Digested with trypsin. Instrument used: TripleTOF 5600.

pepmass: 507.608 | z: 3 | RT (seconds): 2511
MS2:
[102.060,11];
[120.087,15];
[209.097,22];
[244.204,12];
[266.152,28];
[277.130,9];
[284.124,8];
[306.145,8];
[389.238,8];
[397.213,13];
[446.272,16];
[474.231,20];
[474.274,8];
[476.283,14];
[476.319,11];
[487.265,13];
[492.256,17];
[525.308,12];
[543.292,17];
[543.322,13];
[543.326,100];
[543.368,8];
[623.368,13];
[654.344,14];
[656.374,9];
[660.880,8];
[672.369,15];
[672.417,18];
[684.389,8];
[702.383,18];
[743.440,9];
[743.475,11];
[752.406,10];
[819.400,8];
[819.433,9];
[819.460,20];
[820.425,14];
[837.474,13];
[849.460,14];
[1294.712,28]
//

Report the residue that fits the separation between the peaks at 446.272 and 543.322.
With a residue mass of 97.053, proline (P) matches the gap of 97.050.

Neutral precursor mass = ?
1519.802 Da; that is (m/z − 1.00728) times 3.

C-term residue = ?
K = lysine.

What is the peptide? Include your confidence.
EPPPAPLFEPGELK
Confidence in the match: high, 99%
Other contenders: none

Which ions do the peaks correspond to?
y12: 1294.712
int PPA: 266.152
b2-18: 209.097
b5-18: 474.231
b7: 702.383
b5: 492.256
y4: 446.272
y6: 672.369
b8: 849.460
y6-18: 654.344
y5: 543.322
int PGEL: 397.213
int PPAPLF: 623.368
int PLFE: 487.265
y5-18: 525.308
y7: 819.433
int EPG: 284.124
y3: 389.238
b3-18: 306.145
b7-18: 684.389

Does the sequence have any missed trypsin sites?
Count: 0.